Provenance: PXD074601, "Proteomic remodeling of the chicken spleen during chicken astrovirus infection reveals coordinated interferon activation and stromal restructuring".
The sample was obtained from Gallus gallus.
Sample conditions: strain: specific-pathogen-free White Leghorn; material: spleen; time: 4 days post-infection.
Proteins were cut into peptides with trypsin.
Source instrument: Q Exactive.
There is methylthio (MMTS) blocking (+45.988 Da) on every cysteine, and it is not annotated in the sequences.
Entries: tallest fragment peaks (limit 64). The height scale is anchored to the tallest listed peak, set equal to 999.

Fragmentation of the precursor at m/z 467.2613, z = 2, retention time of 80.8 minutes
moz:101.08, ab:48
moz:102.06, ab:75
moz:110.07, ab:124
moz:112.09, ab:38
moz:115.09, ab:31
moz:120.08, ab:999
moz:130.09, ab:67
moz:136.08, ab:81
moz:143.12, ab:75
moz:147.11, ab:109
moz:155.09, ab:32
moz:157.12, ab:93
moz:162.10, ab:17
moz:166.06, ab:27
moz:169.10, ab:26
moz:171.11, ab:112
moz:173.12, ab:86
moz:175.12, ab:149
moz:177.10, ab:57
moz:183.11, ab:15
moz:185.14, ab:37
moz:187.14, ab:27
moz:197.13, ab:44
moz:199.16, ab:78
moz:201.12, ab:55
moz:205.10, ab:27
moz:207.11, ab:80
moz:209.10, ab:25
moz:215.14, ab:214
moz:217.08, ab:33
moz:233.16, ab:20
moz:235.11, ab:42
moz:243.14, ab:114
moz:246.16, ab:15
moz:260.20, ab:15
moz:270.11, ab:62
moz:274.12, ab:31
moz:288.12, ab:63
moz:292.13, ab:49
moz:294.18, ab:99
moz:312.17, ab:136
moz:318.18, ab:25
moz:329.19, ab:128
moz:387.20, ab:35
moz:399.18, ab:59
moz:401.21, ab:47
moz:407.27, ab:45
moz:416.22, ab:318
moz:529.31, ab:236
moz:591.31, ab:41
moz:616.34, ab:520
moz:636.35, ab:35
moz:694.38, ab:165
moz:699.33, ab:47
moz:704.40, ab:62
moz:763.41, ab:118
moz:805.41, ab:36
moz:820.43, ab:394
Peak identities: 175.12 -> y1, 329.19 -> y3, 416.22 -> y4, 529.31 -> y5, 616.34 -> y6, 763.41 -> y7, 820.43 -> y8, 171.11 -> b2, 318.18 -> b3, 312.17 -> y3-NH3, 387.20 -> b4-H2O, 143.12 -> a2, 177.10 -> int GF-CO, 183.11 -> int SL-H2O, 201.12 -> int SL, 205.10 -> int GF, 207.11 -> int FS-CO, 235.11 -> int FS, 274.12 -> int GFS-H2O, 292.13 -> int GFS, 112.09 -> imm. R-NH3, 120.08 -> imm. F
Possible peptides:
- LGFSLSPGR: 99%
Calculated mass: 932.5080 Da
Precursor error: +0.1 ppm
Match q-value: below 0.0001
Organism: Gallus gallus
Order not shown by the fragments: P7-G8